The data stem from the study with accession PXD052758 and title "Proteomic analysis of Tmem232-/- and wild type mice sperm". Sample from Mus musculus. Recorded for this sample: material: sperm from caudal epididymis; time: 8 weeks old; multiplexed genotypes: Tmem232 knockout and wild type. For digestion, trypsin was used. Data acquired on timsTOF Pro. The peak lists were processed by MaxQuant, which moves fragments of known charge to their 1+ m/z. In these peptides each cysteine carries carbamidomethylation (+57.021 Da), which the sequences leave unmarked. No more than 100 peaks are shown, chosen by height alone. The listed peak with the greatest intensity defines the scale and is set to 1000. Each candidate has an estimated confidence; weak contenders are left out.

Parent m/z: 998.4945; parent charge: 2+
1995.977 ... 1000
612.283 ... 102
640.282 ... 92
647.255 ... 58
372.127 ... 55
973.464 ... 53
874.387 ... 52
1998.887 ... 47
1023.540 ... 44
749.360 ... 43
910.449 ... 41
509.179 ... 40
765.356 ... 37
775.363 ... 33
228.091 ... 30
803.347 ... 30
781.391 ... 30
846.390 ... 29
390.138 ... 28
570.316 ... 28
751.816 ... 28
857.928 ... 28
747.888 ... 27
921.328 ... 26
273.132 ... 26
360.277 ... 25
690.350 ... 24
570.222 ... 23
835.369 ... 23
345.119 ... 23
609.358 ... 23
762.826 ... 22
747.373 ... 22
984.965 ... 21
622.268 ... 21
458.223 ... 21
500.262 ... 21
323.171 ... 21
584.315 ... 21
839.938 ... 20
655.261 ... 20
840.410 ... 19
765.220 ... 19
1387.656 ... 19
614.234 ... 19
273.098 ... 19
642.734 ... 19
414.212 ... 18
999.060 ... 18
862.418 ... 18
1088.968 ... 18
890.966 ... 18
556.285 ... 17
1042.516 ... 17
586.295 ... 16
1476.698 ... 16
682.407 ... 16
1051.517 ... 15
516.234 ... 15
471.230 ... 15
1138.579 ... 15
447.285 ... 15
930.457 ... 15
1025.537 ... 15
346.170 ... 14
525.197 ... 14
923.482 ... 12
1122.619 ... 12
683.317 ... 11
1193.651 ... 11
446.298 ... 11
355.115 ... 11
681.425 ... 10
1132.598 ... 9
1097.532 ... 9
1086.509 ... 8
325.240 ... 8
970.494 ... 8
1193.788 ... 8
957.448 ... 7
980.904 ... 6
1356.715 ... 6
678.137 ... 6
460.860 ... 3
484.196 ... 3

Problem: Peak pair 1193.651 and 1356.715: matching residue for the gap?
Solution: The observed gap, 163.064, agrees with the residue mass of tyrosine (Y), 163.063.

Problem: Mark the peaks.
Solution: 446.30 [y4], 609.36 [y5], 910.45 [y8], 1023.54 [y9], 1122.62 [y10], 1193.65 [y11], 1356.72 [y12], 747.37 [y13++], 390.14 [b4], 640.28 [b6], 803.35 [b7], 874.39 [b8], 973.46 [b9], 1387.66 [b13], 372.13 [b4-H2O], 622.27 [b6-H2O], 846.39 [a8], 1995.98 [precursor]

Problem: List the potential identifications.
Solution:
1) GCTALHYAVLADDYSIVK: high, 99%